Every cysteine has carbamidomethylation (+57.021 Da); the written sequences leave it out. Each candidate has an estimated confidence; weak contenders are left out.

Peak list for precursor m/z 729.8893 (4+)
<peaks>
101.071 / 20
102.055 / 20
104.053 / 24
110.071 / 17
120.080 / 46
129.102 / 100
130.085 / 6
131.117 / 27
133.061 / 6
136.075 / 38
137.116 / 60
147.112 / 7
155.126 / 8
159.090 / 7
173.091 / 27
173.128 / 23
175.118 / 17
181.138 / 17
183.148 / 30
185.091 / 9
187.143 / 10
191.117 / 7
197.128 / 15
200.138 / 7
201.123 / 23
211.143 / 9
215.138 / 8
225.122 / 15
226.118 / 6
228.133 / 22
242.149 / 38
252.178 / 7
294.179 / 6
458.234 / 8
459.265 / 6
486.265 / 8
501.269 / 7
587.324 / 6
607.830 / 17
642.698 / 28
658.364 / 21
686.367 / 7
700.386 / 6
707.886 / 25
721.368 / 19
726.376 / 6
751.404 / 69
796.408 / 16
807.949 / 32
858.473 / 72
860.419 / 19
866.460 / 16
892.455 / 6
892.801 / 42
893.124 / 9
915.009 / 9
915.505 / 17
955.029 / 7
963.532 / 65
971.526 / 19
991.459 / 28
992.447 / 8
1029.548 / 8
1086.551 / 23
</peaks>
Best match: LQGGKDFNMPLTISSLKDGGKAAQANVR
Chance of being right: 0.99
Modified residues: none; Molecular formula: C125H210N38O40S; Calculated mass: 2915.5287 Da; Precursor error: -0.2 ppm; Explained intensity: 59%; Backbone bonds with an ion: 15 of 27; Source protein: PDZ and LIM domain protein 5 (PDLIM5, Q96HC4); Location: 18-45
Identified fragments:
858.473: y_17^2
751.404: y_15^2
963.532: y_19^2
120.080: immonium F
242.149: b_2
807.949: y_16^2
183.148: internal PL-CO
642.698: y_19^3
991.459: b_9
707.886: y_14^2
104.053: immonium M
1086.551: y_11
201.123: internal IS
173.128: internal IS-CO
658.364: y_6
101.071: immonium Q
971.526: y_10
860.419: b_8
915.505: y_18^2+i
175.118: y_1
607.830: y_12^2
197.128: internal LT-H2O
225.122: b_2-NH3
187.143: internal LT-CO
915.009: y_18^2
211.143: internal PL
486.265: y_10^2
215.138: internal LT
501.269: y_15^3
686.367: y_20^3
200.138: internal KA
955.029: y_19-NH3^2
587.324: y_5
459.265: y_4
892.455: y_26^3

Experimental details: Source species: Homo sapiens. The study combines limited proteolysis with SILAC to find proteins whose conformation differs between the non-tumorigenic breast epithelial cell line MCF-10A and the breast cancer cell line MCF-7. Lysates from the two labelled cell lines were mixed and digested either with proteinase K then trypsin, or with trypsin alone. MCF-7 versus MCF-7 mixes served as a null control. Digestion protease: trypsin. Dissociation method: HCD.